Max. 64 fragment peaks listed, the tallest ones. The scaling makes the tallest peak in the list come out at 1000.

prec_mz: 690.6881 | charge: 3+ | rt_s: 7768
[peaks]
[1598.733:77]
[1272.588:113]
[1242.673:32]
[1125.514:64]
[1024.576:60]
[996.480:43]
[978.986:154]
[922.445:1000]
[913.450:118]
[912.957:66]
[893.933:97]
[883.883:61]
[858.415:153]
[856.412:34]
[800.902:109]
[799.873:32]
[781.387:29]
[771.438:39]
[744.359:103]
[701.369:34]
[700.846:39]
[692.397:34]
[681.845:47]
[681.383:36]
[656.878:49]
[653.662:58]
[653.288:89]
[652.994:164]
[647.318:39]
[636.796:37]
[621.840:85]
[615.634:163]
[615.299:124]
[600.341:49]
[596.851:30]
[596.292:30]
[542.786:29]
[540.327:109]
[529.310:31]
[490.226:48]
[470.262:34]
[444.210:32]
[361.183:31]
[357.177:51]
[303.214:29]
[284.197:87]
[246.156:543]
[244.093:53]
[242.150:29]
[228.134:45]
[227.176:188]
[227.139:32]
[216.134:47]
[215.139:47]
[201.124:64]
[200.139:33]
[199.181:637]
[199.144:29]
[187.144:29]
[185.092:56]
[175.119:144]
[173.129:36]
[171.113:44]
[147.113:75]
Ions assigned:
m/z 171.113: internal LG
m/z 173.129: internal LS-CO
m/z 175.119: y1
m/z 199.181: a2
m/z 201.124: internal LS
m/z 216.134: internal SK
m/z 227.176: b2
m/z 242.150: internal LGA
m/z 244.093: internal GAD
m/z 246.156: y2
m/z 284.197: b3
m/z 357.177: internal LGAD
m/z 361.183: y3
m/z 470.262: b5
m/z 490.226: y4
m/z 596.292: y15+++
m/z 615.299: y16+++
m/z 615.634: y16+++ iso1
m/z 636.796: y10++
m/z 652.994: y17+++
m/z 653.288: y5
m/z 700.846: y11++
m/z 744.359: y12++
m/z 781.387: y6
m/z 800.902: y13++
m/z 858.415: y14++
m/z 893.933: y15++
m/z 912.957: b16++
m/z 913.450: b16++ iso1
m/z 922.445: y16++
m/z 978.986: y17++
m/z 996.480: y8
m/z 1125.514: y9
m/z 1272.588: y10
Best candidate: LLGADLSKFETNKYEDAR
Certainty: very strong, 99%
Close rivals: none close
Modifications: none | Elemental formula: C91H144N24O31 | Cleavages seen: 16 of 17 | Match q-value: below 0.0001 | From protein: tRNA (cytosine(34)-C(5))-methyltransferase (Nsun2, Q9W4M9) | Protein positions: 670-687

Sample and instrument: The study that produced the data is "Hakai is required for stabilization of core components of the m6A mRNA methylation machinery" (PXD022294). The material is from Drosophila melanogaster. Recorded for this sample: strain: S2R+; material: cells; genotype: control knockdown (lacZ dsRNA). The proteins had been digested by trypsin. Measured on Q Exactive Plus (HCD).